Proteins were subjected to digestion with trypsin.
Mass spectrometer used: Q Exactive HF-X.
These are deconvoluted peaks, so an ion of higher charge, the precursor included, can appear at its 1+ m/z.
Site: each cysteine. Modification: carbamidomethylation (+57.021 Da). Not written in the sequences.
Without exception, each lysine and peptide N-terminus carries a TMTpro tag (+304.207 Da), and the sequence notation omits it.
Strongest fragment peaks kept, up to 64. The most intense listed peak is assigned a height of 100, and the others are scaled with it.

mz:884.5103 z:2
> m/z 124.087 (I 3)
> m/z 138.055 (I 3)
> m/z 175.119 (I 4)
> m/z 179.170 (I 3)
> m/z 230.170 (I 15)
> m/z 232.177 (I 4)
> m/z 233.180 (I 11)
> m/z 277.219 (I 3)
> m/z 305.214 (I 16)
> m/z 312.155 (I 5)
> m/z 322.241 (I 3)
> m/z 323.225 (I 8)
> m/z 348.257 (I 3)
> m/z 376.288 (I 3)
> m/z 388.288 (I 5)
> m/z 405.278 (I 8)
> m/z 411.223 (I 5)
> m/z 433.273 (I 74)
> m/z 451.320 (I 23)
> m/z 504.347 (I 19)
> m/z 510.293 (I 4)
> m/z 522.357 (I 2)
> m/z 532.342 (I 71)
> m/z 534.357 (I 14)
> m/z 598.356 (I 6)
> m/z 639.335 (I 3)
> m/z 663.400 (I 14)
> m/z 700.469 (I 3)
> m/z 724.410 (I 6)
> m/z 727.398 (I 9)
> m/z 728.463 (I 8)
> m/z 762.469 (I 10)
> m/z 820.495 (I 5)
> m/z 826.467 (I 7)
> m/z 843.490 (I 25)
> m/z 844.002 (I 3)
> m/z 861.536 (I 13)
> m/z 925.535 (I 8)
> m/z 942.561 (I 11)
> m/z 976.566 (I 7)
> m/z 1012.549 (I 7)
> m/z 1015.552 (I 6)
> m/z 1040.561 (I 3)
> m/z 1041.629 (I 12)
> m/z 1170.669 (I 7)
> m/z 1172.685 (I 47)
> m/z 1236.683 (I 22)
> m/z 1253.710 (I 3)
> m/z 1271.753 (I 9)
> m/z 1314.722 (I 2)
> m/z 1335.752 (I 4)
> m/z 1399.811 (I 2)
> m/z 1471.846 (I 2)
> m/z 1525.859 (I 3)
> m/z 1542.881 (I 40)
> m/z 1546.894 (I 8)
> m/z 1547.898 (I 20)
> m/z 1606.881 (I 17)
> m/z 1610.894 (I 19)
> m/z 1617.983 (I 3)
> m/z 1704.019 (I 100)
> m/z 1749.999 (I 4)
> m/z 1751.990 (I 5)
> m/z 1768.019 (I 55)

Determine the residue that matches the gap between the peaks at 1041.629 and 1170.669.
Gap of 129.040 observed, consistent with residue mass 129.043 for glutamate (E).

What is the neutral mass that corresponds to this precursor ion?
It is 1767.006 Da, since (m/z − 1.00728) × 2 gives that value.

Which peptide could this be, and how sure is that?
1. QVPVDVVEM[Oxidation]K: secure, 99%

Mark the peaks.
433.273 -> b1 | 532.342 -> b2 | 1768.019 -> parent | 1172.685 -> y8-CH4SO | 843.490 -> b5 | 451.320 -> y1 | 1236.683 -> y8 | 504.347 -> a2 | 305.214 -> tag ion | 534.357 -> y2-CH4SO | 663.400 -> y3-CH4SO | 861.536 -> y5-CH4SO | 1041.629 -> b7 | 942.561 -> b6 | 762.469 -> y4-CH4SO | 1271.753 -> y9-CH4SO | 727.398 -> y3 | 728.463 -> b4 | 405.278 -> a1 | 925.535 -> y5 | 976.566 -> y6-CH4SO | 1170.669 -> b8 | 826.467 -> y4 | 598.356 -> y2 | 411.223 -> VPVD internal | 312.155 -> PVD internal | 510.293 -> PVDVV internal | 1335.752 -> y9 | 700.469 -> a4 | 1253.710 -> b9-CH4SO | 1040.561 -> y6 | 639.335 -> PVDVVE internal

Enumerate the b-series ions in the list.
b1, b2, b4, b5, b6, b7 and b8.

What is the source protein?
Eukaryotic translation initiation factor 3 subunit B (EIF3B, A0A9F5N6H5), residues 316 to 325.

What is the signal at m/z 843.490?
m/z 843.490 = b5; the first 5 residues (QVPVD), charge 1+.

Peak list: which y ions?
y1, y2, y3, y4, y5, y6, y8 and y9.